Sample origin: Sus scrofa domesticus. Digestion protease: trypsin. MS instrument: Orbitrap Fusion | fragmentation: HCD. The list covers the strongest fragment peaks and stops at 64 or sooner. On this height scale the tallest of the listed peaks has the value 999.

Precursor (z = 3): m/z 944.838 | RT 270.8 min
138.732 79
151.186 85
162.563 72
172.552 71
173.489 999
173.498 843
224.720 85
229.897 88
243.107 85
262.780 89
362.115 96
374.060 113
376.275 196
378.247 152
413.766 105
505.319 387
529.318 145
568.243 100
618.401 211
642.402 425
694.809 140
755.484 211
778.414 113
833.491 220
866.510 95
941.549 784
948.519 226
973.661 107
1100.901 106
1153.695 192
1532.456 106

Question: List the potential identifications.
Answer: (tmt)-AVELLADIVQNC(cam)SLEDSQIEK(tmt)
Posterior probability: 99%

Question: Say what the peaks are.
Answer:
int QN 243.11
int NC(cam)S 362.12
y1 376.28
y2 505.32
b3 529.32
y3 618.40
b4 642.40
b5 755.48
y5 833.49
b7 941.55
y6 948.52
b9 1153.70

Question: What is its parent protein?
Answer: Cytochrome b-c1 complex subunit 1, mitochondrial (UQCRC1, A0A4X1T0P2), residues 151 to 171.

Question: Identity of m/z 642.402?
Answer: m/z: 642.402 | Ion: b4 | Description: the first 4 residues (AVEL), charge 1+

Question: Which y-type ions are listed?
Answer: y1, y2, y3, y5 and y6.

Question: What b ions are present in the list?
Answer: b3, b4, b5, b7 and b9.